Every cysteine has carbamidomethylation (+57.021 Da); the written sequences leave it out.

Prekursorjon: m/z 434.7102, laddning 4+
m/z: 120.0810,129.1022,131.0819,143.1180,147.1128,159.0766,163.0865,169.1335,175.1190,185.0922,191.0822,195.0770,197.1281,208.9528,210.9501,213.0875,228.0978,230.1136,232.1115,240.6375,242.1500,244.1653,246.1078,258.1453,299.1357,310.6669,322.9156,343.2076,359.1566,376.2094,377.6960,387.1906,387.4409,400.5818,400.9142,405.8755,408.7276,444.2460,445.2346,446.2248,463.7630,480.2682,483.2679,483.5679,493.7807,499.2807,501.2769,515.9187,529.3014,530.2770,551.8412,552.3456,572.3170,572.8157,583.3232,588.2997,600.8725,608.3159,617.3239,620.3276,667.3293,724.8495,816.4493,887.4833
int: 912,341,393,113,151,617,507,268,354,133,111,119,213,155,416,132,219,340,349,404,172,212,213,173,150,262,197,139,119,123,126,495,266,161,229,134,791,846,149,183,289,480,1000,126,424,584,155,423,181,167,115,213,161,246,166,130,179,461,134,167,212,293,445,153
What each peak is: 175.1190 is y1; 480.2682 is y4; 240.6375 is y4^2; 617.3239 is y5; 377.6960 is y6^2; 446.2248 is y7^2; 588.2997 is y10^2; 667.3293 is y12^2; 724.8495 is y13^2; 483.5679 is y13^3; 515.9187 is y14^3; 387.1906 is y14^4; 191.0822 is b1; 163.0865 is a1; 120.0810 is immonium F; 387.4409 is y14^4 13C
Best hit: (carb)-FPDGTNGLHHHPAHR, high
Molecular formula: C75H106N28O21 | Mass error: +1.7 ppm | Matched intensity: 28% | Bond coverage: 9 of 14 | From protein: Cbp/p300-interacting transactivator 2 (CITED2, Q99967) | Location: 13-27 | Neutral mass: 1734.812 Da | Residues the ladder does not order: G4-T5, N6-L8, P12-H14

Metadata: Material from Homo sapiens was analysed. The sample: strain: U2OS; extract: His10-SUMO-2 conjugate purification (denaturing). Digestion: trypsin. Fragmentation technique: HCD.